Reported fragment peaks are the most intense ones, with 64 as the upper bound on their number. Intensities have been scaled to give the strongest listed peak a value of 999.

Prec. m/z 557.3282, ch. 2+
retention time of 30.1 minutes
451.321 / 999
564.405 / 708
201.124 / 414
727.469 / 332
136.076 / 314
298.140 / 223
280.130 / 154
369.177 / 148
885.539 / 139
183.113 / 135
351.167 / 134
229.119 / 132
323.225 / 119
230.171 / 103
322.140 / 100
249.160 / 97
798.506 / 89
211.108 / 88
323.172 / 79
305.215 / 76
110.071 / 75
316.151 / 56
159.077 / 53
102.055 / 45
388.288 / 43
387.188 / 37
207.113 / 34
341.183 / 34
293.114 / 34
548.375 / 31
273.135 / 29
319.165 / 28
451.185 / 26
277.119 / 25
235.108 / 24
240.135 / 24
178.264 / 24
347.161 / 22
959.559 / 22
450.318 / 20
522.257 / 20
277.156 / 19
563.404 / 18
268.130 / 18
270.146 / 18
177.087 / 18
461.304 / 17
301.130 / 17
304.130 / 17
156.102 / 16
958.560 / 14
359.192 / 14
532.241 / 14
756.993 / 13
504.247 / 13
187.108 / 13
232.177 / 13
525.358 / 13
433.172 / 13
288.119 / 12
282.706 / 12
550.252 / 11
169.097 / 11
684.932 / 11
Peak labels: y1 (451.321); y2 (564.405); y3 (727.469); y4 (798.506); y5 (885.539); b2 (229.119); b3 (316.151); b4 (387.188); b5 (550.252); b2-H2O (211.108); b3-H2O (298.140); b4-H2O (369.177); b5-H2O (532.241); a1 (102.055); a2 (201.124); a4 (359.192); a5 (522.257); SA internal (159.077); VS-H2O internal (169.097); VS internal (187.108); AY-CO internal (207.113); AY internal (235.108); YI-CO internal (249.160); YI internal (277.156); SAY-H2O internal (304.130); SAY internal (322.140); immonium Y (136.076); whole tag (305.215)
First choice: EVSAYIK(tmtpro) (0.98)
PTMs: a TMTpro tag on K7; Calculated mass: 1112.6402 Da; Intensity explained: 75%; Bonds covered: 5 of 6; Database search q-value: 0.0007; Source protein: Elongation factor 1-alpha 2 (Eef1a2, P62631); Protein positions: 173-179

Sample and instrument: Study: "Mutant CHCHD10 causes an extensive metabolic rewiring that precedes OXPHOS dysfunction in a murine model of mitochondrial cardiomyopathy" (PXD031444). Biological source: Mus musculus. Peptides were generated by digestion with trypsin. The mass spectrometer used was Orbitrap Fusion Lumos, with HCD as the fragmentation method.